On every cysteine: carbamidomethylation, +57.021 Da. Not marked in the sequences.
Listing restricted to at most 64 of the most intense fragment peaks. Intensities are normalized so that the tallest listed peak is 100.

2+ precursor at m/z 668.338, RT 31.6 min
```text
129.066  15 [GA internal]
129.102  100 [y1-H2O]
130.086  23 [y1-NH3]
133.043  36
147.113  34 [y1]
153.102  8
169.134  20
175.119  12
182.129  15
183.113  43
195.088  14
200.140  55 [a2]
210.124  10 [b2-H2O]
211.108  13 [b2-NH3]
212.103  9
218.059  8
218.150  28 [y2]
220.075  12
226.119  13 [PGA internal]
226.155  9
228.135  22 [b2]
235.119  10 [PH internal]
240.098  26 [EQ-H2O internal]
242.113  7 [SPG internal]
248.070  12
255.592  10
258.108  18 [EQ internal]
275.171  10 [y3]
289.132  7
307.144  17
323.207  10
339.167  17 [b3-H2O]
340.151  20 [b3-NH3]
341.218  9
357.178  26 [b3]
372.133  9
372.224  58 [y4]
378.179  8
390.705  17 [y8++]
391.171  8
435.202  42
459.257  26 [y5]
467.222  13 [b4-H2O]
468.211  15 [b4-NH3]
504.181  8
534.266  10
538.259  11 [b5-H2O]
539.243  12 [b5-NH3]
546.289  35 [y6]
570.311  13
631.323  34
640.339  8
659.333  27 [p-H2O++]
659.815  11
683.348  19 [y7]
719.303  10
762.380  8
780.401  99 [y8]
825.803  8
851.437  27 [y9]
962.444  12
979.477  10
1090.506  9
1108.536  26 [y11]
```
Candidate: QVEQAPHSSPGAK
Probability correct: 0.99
Formula: C56H90N18O20
From protein: Guanosine-3',5'-bis(diphosphate) 3'-pyrophosphohydrolase MESH1 (HDDC3, Q8N4P3)
Protein positions: 104-116
Organism: Homo sapiens
Neutral mass: 1334.661 Da
Residues the ladder does not order: Q1-V2

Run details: Sample: Homo sapiens. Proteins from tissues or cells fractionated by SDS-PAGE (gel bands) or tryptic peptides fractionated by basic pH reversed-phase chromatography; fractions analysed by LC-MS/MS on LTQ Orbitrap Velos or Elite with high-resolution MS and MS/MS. The sample: clinical group: histologically normal; time: fetal; material: liver; extract: basic reversed-phase peptide fractionation; method: basic reversed-phase fractionation, LTQ Orbitrap Elite; fraction: 16. The data were collected using HCD fragmentation.